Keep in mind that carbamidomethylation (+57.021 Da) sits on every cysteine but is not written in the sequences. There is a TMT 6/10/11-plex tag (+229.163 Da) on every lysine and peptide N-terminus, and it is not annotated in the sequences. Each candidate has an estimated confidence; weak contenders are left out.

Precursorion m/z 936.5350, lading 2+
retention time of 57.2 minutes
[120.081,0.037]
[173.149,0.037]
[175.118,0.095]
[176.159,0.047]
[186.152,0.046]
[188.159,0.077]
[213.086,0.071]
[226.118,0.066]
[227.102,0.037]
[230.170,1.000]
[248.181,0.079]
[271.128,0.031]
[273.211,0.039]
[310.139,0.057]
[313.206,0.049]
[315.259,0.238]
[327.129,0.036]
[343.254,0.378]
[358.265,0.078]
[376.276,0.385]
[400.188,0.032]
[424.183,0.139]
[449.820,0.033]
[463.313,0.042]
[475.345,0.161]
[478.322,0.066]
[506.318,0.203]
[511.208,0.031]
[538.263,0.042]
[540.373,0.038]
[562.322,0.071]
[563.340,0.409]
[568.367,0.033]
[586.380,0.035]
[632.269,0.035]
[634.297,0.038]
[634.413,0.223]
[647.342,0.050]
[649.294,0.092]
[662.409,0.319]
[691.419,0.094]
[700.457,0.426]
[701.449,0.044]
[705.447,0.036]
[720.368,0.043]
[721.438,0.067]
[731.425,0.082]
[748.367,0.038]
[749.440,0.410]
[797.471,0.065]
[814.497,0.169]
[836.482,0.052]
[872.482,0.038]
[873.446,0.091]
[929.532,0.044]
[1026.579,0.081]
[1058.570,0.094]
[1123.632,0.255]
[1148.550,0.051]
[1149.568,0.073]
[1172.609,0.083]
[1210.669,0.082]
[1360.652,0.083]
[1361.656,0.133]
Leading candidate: LYGVSPPDNPQVK
Assignment confidence: 0.99
Competing matches: nothing close
Calculated monoisotopic mass: 1871.0558 Da
Explained intensity: 76%
Cleavages seen: 11 of 12
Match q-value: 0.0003
Termini: one end was not made by the enzyme
Stretches of unproven order: P10-Q11
Interpreted peaks:
213.086 int. PD
226.118 int. PQ
230.170 tag ion
310.139 int. PPD
315.259 a1
327.129 int. PDN
343.254 b1
358.265 y1-H2O
376.276 y1
424.183 int. PPDN
475.345 y2
478.322 a2
506.318 b2
562.322 y8++
563.340 b3
586.380 y3-NH3
634.413 a4
649.294 int. PPDNPQ
662.409 b4
700.457 y4
731.425 b5-H2O
749.440 b5
797.471 y5-NH3
814.497 y5
929.532 y6
1026.579 y7
1058.570 b8
1123.632 y8
1172.609 b9
1210.669 y9

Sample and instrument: The study covers Homo sapiens and Mus musculus. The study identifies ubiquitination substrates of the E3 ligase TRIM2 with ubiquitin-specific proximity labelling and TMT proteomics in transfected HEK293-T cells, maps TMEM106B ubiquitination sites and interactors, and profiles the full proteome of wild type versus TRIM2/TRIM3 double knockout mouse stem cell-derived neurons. Sample details: method: TMT isobaric labelling, high pH reversed-phase fractionation, nanoLC-MS/MS DDA; fraction: fraction 3. Protein cleavage by trypsin. Fragmentation | HCD.